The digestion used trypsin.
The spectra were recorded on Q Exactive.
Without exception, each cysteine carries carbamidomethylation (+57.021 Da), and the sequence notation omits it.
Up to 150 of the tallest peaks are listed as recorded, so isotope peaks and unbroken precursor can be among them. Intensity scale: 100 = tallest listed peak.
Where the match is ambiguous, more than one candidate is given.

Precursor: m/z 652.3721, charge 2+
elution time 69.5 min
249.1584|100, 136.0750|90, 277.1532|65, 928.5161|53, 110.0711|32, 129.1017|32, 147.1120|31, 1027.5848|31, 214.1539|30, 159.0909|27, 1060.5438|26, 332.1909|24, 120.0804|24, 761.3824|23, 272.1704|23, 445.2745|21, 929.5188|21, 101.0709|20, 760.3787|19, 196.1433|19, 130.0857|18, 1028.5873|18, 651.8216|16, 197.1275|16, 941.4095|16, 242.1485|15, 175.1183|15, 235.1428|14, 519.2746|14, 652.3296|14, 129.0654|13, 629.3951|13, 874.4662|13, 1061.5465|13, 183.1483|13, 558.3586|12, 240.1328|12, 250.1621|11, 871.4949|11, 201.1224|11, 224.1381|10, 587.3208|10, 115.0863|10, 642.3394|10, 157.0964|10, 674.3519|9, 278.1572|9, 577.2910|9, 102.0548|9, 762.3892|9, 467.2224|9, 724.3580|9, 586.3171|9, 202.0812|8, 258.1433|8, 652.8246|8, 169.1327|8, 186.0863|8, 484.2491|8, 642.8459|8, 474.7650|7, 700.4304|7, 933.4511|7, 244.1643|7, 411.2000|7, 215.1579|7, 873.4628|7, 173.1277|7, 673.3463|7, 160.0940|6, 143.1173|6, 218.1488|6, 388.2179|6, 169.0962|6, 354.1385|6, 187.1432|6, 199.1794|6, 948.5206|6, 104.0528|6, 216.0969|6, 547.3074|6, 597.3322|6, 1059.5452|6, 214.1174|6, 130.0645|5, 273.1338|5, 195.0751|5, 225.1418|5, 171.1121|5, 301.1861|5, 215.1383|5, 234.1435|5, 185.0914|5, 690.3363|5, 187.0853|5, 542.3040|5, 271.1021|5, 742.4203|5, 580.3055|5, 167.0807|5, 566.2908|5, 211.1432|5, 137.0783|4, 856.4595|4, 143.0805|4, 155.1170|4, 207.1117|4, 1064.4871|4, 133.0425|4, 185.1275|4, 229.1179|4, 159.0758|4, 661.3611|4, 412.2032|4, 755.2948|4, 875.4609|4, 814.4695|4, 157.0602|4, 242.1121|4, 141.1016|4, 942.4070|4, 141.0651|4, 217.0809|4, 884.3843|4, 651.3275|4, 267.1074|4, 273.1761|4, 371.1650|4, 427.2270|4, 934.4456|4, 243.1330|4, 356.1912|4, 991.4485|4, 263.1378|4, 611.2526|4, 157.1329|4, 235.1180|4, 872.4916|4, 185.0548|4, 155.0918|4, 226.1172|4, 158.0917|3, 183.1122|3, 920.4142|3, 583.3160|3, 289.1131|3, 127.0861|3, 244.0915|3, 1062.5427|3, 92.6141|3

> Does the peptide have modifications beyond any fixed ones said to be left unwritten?
None.

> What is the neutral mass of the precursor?
With 1.00728 as the proton mass, (m/z − 1.00728) × 2 = 1302.730 Da.

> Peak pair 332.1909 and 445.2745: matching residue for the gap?
A gap of 113.0836 fits leucine or isoleucine (L/I), residue mass 113.0841.

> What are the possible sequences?
LYVGGNAALIGQK (confidence 0.99)

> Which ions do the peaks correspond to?
147.1120 = y1, 332.1909 = y3, 445.2745 = y4, 558.3586 = y5, 629.3951 = y6, 700.4304 = y7, 814.4695 = y8, 871.4949 = y9, 928.5161 = y10, 1027.5848 = y11, 277.1532 = b2, 129.1017 = y1-H2O, 130.0857 = y1-NH3, 258.1433 = y2-NH3, 249.1584 = a2, 214.1174 = int(VGG), 101.0709 = Q immonium, 136.0750 = Y immonium, 137.0783 = Y immonium isotope, 250.1621 = a2 isotope, 278.1572 = b2 isotope, 872.4916 = y9 isotope, 929.5188 = y10 isotope, 1028.5873 = y11 isotope

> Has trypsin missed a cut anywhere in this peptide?
It has none.

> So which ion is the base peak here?
The ion observed at m/z 249.1584 is a2. It represents the first 2 residues (LY), charge 1+, minus CO.

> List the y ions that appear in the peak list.
y1, y3, y4, y5, y6, y7, y8, y9, y10 and y11.